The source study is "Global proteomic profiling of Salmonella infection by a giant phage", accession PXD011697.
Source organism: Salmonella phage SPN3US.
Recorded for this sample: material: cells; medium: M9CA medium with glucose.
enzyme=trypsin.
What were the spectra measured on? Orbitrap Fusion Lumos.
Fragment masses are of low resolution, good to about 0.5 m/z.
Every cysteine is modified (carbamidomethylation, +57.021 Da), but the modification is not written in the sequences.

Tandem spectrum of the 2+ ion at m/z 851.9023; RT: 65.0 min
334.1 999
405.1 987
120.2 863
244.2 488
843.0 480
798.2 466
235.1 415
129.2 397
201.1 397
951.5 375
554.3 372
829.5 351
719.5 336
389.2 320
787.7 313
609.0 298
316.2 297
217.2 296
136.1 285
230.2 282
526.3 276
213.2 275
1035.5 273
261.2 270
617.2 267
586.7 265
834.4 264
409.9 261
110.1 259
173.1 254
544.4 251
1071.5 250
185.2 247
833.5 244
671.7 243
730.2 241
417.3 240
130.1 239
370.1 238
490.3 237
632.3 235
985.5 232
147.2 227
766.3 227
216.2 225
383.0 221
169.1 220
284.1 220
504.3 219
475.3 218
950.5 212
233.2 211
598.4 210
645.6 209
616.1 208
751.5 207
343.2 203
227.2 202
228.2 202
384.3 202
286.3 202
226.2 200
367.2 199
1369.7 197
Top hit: ADFAITVEHSPSNVTD
Reliability: moderate
Precursor neutral mass: 1701.790 Da
Fragment ions: 110.1 (imm H), 120.2 (imm F), 169.1 (b2-H2O), 217.2 (y2-H2O), 235.1 (y2), 316.2 (y3-H2O or b3-H2O), 334.1 (y3 or b3), 405.1 (b4), 490.3 (a5), 632.3 (y6), 719.5 (y7), 829.5 (b8-H2O), 843.0 (prec-H2O++), 985.5 (y9), 1071.5 (b10), 1369.7 (y13 or b13)